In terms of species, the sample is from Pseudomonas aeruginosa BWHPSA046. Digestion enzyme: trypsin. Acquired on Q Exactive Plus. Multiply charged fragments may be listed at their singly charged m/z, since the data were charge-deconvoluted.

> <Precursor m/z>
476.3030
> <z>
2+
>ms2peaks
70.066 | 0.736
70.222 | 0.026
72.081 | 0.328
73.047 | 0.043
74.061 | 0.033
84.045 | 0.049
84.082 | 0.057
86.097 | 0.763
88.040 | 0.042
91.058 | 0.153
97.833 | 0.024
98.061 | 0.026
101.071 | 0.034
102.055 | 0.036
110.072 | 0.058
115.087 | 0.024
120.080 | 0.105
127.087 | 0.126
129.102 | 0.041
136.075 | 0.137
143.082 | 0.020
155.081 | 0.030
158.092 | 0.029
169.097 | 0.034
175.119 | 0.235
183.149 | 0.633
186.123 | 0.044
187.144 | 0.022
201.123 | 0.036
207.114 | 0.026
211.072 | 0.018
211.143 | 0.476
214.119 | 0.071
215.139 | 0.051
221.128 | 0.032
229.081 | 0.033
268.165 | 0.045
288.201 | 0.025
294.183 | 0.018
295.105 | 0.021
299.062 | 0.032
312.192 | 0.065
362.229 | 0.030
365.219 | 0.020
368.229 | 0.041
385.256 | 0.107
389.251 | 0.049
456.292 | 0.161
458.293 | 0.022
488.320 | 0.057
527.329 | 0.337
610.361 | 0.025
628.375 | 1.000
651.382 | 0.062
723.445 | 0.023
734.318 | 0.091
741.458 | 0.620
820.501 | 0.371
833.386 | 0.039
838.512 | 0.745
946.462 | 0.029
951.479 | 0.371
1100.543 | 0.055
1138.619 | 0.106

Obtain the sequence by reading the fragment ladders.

A neutral mass of 950.591 Da follows from the precursor at m/z 476.3030 with charge 2+.

y ions: C-terminus first, starting mass water plus a proton (19.018):
y1 175.119: +156.101 = R
y2 288.201: +113.082 = L/I
y3 385.256: +97.055 = P
y4 456.292: +71.036 = A
y5 527.329: +71.037 = A
y6 628.375: +101.046 = T
y7 741.458: +113.083 = L/I
y8 838.512: +97.054 = P
The gap from the last y ion to the whole peptide (MH+) is 113.09, which corresponds to L/I

Answer: the peptide is LPLTAAPLR, with calculated mass 950.591 Da. The masses do not tell L from I, so that choice is not read from the ladders.

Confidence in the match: near certain, 99%
Fragment annotation: P immonium 70.066; T immonium 74.061; L/I immonium 86.097; AA-CO internal 115.087; AA internal 143.082; y1-NH3 158.092; AP internal 169.097; y1 175.119; a2 183.149; LT-CO internal 187.144; b2 211.143; LT internal 215.139; y2 288.201; PLT-H2O internal 294.183; PLT internal 312.192; y7-H2O²⁺ 362.229; y3-NH3 368.229; y3 385.256; y4 456.292; y5 527.329; y6-H2O 610.361; y6 628.375; y7-H2O 723.445; y7 741.458; y8-H2O 820.501; y8 838.512